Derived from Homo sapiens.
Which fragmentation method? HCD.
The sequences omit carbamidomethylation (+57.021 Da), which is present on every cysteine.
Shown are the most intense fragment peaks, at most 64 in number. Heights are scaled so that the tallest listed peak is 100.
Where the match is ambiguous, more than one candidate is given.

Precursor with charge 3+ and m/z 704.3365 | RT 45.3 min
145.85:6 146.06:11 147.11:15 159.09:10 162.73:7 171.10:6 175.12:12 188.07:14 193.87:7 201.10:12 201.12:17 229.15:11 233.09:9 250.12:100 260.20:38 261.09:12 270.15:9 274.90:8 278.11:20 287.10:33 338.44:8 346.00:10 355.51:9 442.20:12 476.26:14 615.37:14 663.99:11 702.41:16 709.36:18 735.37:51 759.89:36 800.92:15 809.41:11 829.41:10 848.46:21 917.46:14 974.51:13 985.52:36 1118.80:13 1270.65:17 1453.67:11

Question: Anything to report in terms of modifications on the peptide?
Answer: No modification to report.

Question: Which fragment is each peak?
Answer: 147.11 y(1); 201.12 internal TV; 250.12 a(2); 260.20 y(2); 261.09 b(2)-NH3; 278.11 b(2); 709.36 y(12)++; 735.37 y(6); 759.89 y(13)++; 800.92 y(14)-NH3++; 809.41 y(14)++; 848.46 y(7); 917.46 y(16)++; 985.52 y(8); 1270.65 y(11)

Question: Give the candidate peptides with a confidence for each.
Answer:
1. NYDTVTFDGLHISLCDLK (confidence 0.90)

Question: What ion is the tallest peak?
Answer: m/z 250.12 is identified as a(2), representing the first 2 residues (NY), charge 1+, minus CO.